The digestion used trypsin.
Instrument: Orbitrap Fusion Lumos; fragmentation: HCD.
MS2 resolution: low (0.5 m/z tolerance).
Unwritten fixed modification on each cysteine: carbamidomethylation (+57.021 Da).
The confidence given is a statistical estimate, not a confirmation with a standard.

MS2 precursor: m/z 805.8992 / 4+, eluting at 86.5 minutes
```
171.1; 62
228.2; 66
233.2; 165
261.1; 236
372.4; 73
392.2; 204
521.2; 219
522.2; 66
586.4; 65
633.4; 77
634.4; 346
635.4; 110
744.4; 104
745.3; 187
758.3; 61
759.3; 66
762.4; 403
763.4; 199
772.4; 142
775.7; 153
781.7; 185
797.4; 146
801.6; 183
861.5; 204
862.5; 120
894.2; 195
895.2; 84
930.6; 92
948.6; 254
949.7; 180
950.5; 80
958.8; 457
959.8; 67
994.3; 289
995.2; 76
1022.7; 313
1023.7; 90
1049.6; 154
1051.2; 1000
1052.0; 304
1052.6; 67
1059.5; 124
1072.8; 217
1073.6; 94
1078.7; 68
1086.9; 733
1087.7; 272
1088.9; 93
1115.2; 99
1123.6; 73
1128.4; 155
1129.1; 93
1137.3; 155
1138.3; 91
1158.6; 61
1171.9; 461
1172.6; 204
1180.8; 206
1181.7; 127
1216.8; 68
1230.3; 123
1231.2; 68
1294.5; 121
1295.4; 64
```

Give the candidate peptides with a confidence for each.
SDLSRELEEISERLEEAGGATSVQIEMNK
P(correct): 99%

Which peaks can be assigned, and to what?
mz,ion
261.1,y2
392.2,y3
521.2,y4
634.4,y5
762.4,y6
861.5,y7
948.6,y8
1049.6,y9
930.6,b8
1059.5,b9
894.2,b15^2
958.8,b16^2
994.3,b17^2
1022.7,b18^2
1051.2,b19^2
1086.9,b20^2
1180.8,b22^2
1230.3,b23^2
1294.5,b24^2
744.4,y6-H2O
745.3,y6-NH3
1216.8,y12-H2O
1072.8,y20-H2O^2
1171.9,b22-H2O^2
1137.3,b21^2 or y21-H2O^2
522.2,y4+i
635.4,y5+i
763.4,y6+i
862.5,y7+i
949.7,y8+i